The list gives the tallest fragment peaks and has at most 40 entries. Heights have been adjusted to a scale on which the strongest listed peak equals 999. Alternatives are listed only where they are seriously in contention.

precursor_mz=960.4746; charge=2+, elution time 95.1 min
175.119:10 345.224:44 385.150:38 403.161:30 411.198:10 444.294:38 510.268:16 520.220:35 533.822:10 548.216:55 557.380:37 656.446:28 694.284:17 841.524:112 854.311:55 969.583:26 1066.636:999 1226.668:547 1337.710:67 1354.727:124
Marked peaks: 175.119 is y1, 345.224 is y3, 444.294 is y4, 557.380 is y5, 656.446 is y6, 841.524 is y8, 969.583 is y9, 1066.636 is y10, 533.822 is y10^2, 1226.668 is y11, 1354.727 is y12, 403.161 is b4, 694.284 is b6, 854.311 is b7, 1337.710 is y12-NH3, 385.150 is b4-H2O, 548.216 is b5-H2O, 411.198 is internal PQGQ, 510.268 is internal PQGQV
Matches:
1) [-17.0265]-QGFSYQC[+57.0215]PQGQVIVAVR | secure
Modifications: cyclisation to pyroglutamate on the N-terminus and carbamidomethylation on C7
Chemical formula: C85H130N24O25S
Precursor error: -0.7 ppm
Share of listed intensity explained: 98%
Backbone bonds with an ion: 11 of 16
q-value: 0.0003
Organism: Homo sapiens

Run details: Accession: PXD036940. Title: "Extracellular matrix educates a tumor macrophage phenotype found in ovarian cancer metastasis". Material from Homo sapiens was analysed. The sample: clinical group: ovarian cancer metastasis; extract: ECM enrichment, urea solubilization, trypsin digest. Proteolysis was carried out with trypsin. Instrument: Q Exactive.